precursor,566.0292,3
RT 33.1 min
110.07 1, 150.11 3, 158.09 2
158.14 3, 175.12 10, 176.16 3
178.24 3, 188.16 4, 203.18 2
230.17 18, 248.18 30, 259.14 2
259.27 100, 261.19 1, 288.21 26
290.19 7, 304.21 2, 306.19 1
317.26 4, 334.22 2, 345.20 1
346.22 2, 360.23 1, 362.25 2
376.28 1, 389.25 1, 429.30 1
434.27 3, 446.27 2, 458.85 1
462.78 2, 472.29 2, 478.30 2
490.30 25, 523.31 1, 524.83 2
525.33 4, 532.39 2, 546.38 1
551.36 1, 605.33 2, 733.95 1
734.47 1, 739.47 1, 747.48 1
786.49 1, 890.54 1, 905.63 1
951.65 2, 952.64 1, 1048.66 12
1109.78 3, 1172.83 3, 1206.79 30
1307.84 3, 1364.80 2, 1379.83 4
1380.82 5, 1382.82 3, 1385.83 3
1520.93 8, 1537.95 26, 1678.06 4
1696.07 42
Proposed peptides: {"[TMT6plex]-K[TMT6plex]K[TMT6plex]FDTLTR": "confident, 99%"}
Calculated mass: 1695.0652 Da
Mass error: +0.4 ppm
Matched intensity: 31%
Bond coverage: 4 of 7
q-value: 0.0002
Source protein: DEAD-box ATP-dependent RNA helicase CshA (cshA, P96614)
Precursor neutral mass: 1695.066 Da
Residues whose order the peaks leave open: K1-F3, L6-T7
Peaks accounted for:
  158.09 y1-NH3
  175.12 y1
  230.17 tag ion
  259.14 y2-NH3
  389.25 y3
  472.29 y4-H2O
  490.30 y4
  546.38 b3++
  605.33 y5
  1206.79 b4
  1307.84 b5
  1696.07 parent

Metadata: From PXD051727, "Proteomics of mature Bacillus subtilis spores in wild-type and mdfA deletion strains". Organism(s): Bacillus subtilis PY79. Experimental condition: strain: PY79; material: mature spores; extract: high pH reversed-phase peptide fraction; fraction: 8. Digestion enzyme: trypsin. The mass spectrometer was Orbitrap Fusion.